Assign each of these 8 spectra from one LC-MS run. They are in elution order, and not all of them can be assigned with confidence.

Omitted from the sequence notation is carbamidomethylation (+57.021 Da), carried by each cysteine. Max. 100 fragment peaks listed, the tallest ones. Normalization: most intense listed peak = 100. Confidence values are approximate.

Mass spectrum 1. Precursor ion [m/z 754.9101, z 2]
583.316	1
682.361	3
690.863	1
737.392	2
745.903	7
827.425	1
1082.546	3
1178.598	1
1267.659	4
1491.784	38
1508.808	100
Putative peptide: QLGKDVADVHDIAK (0.90)
Formula: C65H109N19O22
Annotation: 583.316 is y5; 1082.546 is y10; 1267.659 is y12 +GK; 827.425 is b8; 682.361 is y13-NH3^2; 745.903 is p-H2O^2; 1508.808 is p

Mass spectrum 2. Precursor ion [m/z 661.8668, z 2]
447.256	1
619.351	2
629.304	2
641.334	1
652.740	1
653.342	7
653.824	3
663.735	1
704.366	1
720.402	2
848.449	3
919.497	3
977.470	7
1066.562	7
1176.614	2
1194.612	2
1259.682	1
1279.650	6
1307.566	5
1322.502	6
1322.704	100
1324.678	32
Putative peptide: KQFAQTPALYR (0.90)
Formula: C61H95N17O16
Annotation: 619.351 is y5; 720.402 is y6 +T; 848.449 is y7 +Q; 919.497 is y8 +A; 1066.562 is y9 +F; 1194.612 is y10 +Q; 704.366 is b6; 1176.614 is y10-H2O; 653.342 is p-NH3^2; 1322.704 is p

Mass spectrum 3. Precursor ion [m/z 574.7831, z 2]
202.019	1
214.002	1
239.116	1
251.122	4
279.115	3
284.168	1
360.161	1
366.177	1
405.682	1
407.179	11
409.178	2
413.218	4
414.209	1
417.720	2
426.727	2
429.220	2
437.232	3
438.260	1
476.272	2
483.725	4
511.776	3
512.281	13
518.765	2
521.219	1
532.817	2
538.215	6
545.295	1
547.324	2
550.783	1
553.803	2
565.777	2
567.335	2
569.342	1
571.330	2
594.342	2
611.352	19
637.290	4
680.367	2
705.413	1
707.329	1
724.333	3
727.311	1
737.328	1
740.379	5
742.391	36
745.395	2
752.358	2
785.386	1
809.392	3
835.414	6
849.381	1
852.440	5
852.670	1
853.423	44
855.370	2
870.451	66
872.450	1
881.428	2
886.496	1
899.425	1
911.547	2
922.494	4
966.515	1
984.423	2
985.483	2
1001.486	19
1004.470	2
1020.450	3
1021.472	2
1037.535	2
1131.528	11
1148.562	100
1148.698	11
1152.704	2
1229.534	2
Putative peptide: FMQMVVEHK (0.99)
Formula: C51H81N13O13S2
Annotation: 284.168 is y2 +HK; 413.218 is y3 +E; 512.281 is y4 +V; 611.352 is y5 +V; 742.391 is y6 +M; 870.451 is y7 +Q; 1001.486 is y8 +M; 279.115 is b2 +FM; 407.179 is b3 +Q; 538.215 is b4 +M; 637.290 is b5 +V; 852.440 is y7-H2O; 853.423 is y7-NH3; 426.727 is y7-H2O^2; 251.122 is a2; 565.777 is p-H2O^2; 1148.562 is p; 366.177 is int VEH

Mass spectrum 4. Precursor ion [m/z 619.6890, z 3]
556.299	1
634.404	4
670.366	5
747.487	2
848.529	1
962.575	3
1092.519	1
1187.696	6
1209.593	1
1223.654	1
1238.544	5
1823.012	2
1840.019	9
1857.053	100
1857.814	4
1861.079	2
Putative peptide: RQAVTNPQNTLFAIKR (0.90)
Formula: C81H137N27O23
Annotation: 634.404 is y5; 747.487 is y6 +L; 848.529 is y7 +T; 962.575 is y8 +N; 1187.696 is y10 +PQ; 670.366 is b6; 1223.654 is b11; 1857.053 is p

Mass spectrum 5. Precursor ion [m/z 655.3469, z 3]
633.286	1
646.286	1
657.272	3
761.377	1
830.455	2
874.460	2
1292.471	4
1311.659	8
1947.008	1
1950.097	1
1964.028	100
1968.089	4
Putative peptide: ILGRFENPYLKDDVER (0.90)
Formula: C88H138N24O27
Annotation: 633.286 is y5; 761.377 is y6 +K; 874.460 is y7 +L; 830.455 is b7; 1964.028 is p

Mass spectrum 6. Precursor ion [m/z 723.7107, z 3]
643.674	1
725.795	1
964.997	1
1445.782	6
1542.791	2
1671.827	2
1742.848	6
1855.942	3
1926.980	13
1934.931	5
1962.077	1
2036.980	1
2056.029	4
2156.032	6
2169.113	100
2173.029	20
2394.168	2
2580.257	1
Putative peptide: IEALAEDFSDKHHALFLGR (0.90)
Formula: C98H149N27O29
Annotation: 1542.791 is y13; 1671.827 is y14 +E; 1742.848 is y15 +A; 1855.942 is y16 +L; 1926.980 is y17 +A; 2056.029 is y18 +E; 2169.113 is p

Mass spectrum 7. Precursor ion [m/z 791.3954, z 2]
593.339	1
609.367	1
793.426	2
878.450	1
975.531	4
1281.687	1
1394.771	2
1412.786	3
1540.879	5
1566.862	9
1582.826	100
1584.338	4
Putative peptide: LFRDGDGFAWIER (0.60)
Annotation: 878.450 is y7

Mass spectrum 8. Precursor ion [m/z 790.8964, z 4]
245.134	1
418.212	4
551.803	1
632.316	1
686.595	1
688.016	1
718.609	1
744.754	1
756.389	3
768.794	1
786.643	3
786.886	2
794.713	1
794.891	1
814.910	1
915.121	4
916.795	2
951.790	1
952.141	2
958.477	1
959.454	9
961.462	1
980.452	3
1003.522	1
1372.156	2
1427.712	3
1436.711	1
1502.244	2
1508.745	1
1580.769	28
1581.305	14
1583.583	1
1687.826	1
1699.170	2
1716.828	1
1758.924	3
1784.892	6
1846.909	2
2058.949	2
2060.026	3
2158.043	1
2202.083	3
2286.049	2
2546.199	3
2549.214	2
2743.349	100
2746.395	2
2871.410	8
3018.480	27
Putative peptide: AAFQPVFLEVVDESYRHNVPAGSESHFK (0.90)
Formula: C144H210N38O43
Annotation: 959.454 is y9; 814.910 is y14^2; 980.452 is y17^2 +DES; 2058.949 is y18 +V; 2158.043 is y19 +V; 2743.349 is y24; 1372.156 is y24^2; 915.121 is y24^3; 2871.410 is y25 +Q; 718.609 is y25^4; 3018.480 is y26 +F; 418.212 is b4; 1003.522 is b9; 2202.083 is b19; 1427.712 is b13-H2O; 786.643 is p-NH3^4; 1580.769 is p^2

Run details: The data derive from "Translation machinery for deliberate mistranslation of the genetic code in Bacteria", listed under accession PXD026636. The sample analysed here came from Escherichia coli. Digestion protease: trypsin. The mass spectrometer was timsTOF Pro.